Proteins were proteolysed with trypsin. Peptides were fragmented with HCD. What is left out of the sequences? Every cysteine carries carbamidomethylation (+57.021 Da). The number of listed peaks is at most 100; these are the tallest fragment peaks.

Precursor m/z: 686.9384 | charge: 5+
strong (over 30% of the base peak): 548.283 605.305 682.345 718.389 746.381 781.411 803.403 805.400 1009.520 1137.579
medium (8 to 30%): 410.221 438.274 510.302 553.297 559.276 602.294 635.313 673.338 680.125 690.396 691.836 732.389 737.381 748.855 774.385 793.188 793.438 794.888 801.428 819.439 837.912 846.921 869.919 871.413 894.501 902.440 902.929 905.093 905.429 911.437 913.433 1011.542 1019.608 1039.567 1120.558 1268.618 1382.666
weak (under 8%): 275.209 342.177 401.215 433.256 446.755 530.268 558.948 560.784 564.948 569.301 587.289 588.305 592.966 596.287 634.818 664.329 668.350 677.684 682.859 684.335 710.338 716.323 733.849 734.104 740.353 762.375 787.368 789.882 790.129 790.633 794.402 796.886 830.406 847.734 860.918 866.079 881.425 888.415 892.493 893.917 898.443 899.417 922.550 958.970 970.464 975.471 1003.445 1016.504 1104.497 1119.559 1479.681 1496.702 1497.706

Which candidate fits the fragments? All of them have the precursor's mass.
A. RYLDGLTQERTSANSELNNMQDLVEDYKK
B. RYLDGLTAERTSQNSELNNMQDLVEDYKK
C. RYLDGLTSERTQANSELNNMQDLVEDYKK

B (RYLDGLTAERTSQNSELNNMQDLVEDYKK).

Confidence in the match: very high
Fragment ions:
mz,ion
275.21,y2
342.18,int(LNN)
401.22,b7-H2O++
410.22,b7++
433.26,b3
438.27,y3
530.27,b4-H2O
548.28,b4
553.30,y4
560.78,y9-NH3++
564.95,b15+++
569.30,y9++
587.29,b5-H2O
588.31,b10++
605.31,b5
634.82,y10++
664.33,y5-H2O
673.34,b12-H2O++
682.35,y5
690.40,a6
691.84,y11++
718.39,b6
737.38,b13-H2O++
740.35,y12-NH3++
746.38,b13++
748.86,y12++
781.41,y6
794.40,b14-H2O++
794.89,b14-NH3++
796.89,y13-NH3++
801.43,b7-H2O
803.40,b14++
805.40,y13++
819.44,b7
837.91,b15-H2O++
846.92,b15++
847.73,y21+++
860.92,y14-H2O++
869.92,y14++
871.41,y22+++
894.50,y7
902.44,b16-H2O++
902.93,b16-NH3++
905.09,y23+++
905.43,y23+++ isotope
911.44,b16++
913.43,y15++
958.97,b17-H2O++
970.46,y16++
1009.52,y8
1119.56,y9-H2O
1120.56,y9-NH3
1137.58,y9
1268.62,y10
1382.67,y11
1479.68,y12-NH3
1496.70,y12
1497.71,y12 isotope